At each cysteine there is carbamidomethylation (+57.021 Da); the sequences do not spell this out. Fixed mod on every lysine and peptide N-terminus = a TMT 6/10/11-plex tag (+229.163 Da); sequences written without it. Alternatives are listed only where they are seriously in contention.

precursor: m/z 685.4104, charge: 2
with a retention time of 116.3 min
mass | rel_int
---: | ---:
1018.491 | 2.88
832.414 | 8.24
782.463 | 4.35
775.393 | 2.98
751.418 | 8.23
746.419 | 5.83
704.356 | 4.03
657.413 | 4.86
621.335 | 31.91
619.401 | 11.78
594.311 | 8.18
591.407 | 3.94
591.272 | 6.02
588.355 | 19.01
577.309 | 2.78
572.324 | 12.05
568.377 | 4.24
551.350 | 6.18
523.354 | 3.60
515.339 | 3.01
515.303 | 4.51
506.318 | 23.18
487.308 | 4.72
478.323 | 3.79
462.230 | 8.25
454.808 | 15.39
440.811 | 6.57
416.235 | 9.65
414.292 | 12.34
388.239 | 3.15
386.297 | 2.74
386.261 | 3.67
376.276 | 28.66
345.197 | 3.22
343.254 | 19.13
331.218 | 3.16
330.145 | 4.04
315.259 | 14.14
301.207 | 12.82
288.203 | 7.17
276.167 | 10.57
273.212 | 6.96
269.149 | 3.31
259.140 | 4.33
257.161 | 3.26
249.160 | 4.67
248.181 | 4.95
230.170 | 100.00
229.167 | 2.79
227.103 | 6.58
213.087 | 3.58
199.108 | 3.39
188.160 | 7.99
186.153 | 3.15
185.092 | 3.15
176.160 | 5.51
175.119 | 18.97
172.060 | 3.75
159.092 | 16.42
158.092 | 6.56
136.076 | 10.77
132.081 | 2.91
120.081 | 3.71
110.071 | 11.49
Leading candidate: IYIYPDK
Match probability: 0.95
PTMs: only the fixed ones | Monoisotopic mass: 1368.8059 Da | Precursor error: +0.3 ppm | Intensity explained: 42% | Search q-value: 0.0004 | Observed mass: 1368.806 Da | Order taken from the database: P5-D6
Peak assignments: 136.076 immonium Y; 230.170 whole tag; 315.259 a1; 343.254 b1; 376.276 y1; 478.323 a2; 506.318 b2; 588.355 y3; 591.407 a3; 619.401 b3; 751.418 y4; 782.463 b4

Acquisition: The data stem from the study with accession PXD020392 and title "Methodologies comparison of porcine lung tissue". This one is from Sus scrofa domesticus. Sample details: material: lung tissue; tmt mix: control and hydrogen sulfide inhalation lung samples; fraction: fraction 4. Protease used: trypsin. The spectra come from Orbitrap Fusion Lumos, and fragmentation was by HCD.